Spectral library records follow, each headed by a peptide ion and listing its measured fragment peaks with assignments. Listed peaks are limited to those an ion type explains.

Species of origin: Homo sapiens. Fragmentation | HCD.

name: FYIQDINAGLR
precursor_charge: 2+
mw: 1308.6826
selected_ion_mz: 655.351
data:
  120.082: 44  # imm(F)
  136.077: 50  # imm(Y)
  175.120: 12  # y1
  242.152: 9  # internal IQ
  283.146: 100  # a2
  311.141: 45  # b2
  345.225: 5  # y3
  357.179: 6  # internal IQD
  416.264: 6  # y4
  434.739: 7  # y8-H2O++
  513.282: 7  # y5-NH3
  530.309: 23  # y5
  643.393: 48  # y6
  758.421: 56  # y7
  868.466: 8  # y8-H2O
  869.454: 18  # y8-NH3
  886.479: 57  # y8
  999.564: 43  # y9
  1162.619: 3  # y10
Match confidence: 99%

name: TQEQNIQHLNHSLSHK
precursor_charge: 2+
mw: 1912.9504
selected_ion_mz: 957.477
data:
  110.071: 94  # imm(H)
  129.102: 29  # y1-H2O
  225.099: 46  # internal HS
  230.113: 87  # b2
  243.109: 46  # internal QN
  266.160: 48  # y2-H2O
  284.171: 74  # y2
  359.158: 29  # b3
  371.203: 69  # y3
  571.323: 40  # y5
  601.256: 26  # b5
  697.322: 29  # b6-NH3
  708.379: 28  # y6
  769.901: 32  # y13-NH3++
  807.391: 16  # b14-NH3++
  822.415: 49  # y7
  935.505: 58  # y8
  948.477: 33  # p-H2O++
  948.967: 70  # p-NH3++
  949.474: 100  # p-NH3++ isotope
  979.455: 27  # b8
  1072.554: 70  # y9
  1183.605: 59  # y10-NH3
  1200.620: 52  # y10
  1206.596: 26  # b10
  1613.778: 27  # b14-NH3
Match confidence: 99%